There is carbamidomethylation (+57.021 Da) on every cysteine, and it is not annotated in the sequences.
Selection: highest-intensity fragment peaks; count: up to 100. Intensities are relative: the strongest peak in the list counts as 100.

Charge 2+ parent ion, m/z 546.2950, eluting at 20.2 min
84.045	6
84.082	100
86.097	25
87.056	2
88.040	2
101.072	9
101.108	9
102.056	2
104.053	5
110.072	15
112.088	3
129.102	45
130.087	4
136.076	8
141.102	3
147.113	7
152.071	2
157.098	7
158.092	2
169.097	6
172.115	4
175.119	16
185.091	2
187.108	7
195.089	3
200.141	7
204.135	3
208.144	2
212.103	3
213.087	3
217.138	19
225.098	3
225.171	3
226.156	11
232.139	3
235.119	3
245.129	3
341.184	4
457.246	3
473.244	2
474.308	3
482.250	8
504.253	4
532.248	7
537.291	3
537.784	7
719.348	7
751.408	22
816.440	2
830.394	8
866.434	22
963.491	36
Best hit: KPDGGYVLSR
Assignment confidence: confident
Other candidates: none found
Mods: none
Formula: C48H78N14O15
Theoretical neutral mass: 1090.5771 Da
Matched intensity: 58%
Protein match: L-aspartate oxidase (Pden_4431, A1BAF1)
Measured neutral mass: 1090.575 Da
Peak annotations: {"immonium K-NH3": 84.082, "y9": 963.491, "immonium L/I": 86.097, "y8": 866.434, "y7": 751.408, "y1": 175.119, "b2": 226.156, "a1": 101.108, "immonium Y": 136.076, "y9++": 482.250, "precursor-NH3++": 537.784, "b3": 341.184, "immonium R-NH3": 112.088, "y4": 474.308, "precursor-H2O++": 537.291, "b2-H2O": 208.144, "immonium D": 88.040, "y1-NH3": 158.092, "y9-H2O++": 473.244}

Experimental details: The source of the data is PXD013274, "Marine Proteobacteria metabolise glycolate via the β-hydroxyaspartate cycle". The sample was sourced from Paracoccus denitrificans PD1222. Recorded for this sample: strain: PD1222; material: cells; time: mid-exponential phase; extract: SDS lysate, tryptic peptides (SP3). Enzymatic digestion was performed using trypsin. Spectrometer: Q Exactive.